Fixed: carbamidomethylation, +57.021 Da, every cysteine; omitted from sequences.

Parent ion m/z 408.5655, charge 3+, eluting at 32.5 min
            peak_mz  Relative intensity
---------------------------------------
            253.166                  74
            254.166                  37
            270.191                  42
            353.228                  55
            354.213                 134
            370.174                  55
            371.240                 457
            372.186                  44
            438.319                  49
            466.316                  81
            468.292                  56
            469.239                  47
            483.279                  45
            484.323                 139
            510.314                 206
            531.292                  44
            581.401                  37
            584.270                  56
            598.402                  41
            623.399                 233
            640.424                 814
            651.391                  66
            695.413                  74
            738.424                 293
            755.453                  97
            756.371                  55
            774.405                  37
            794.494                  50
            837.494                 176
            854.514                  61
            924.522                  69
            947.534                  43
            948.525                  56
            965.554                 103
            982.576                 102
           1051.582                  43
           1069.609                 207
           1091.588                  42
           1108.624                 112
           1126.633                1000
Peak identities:
ion	m/z
internal-IR	270.191
y3-H2O	353.228
y3-NH3	354.213
b4	370.174
y3	371.240
internal-GSQV	372.186
internal-IRPV	466.316
b5	469.239
y8-NH3^2	483.279
y4-NH3	510.314
b6	584.270
y5-NH3	623.399
y5	640.424
y6-NH3	738.424
y6	755.453
y7-NH3	837.494
y7	854.514
y8-NH3	965.554
y8	982.576
y9	1069.609
y10-H2O	1108.624
y10	1126.633
Rank 1: PGSQVDIRPVR [0.99]
Molecular formula: C52H90N18O16; Monoisotopic mass: 1222.6782 Da; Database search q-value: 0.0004; Taxon: Caulobacter vibrioides; Observed mass: 1222.675 Da; Peptide ends: one end was not made by the enzyme; Residues the ladder does not order: I7-R8, P9-R11

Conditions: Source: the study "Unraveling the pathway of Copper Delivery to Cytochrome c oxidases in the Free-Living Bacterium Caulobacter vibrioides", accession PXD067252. The sample comes from Caulobacter vibrioides NA1000. Sample details: strain: NA1000; material: whole cells. The digesting enzyme was trypsin. These spectra were measured on timsTOF Pro.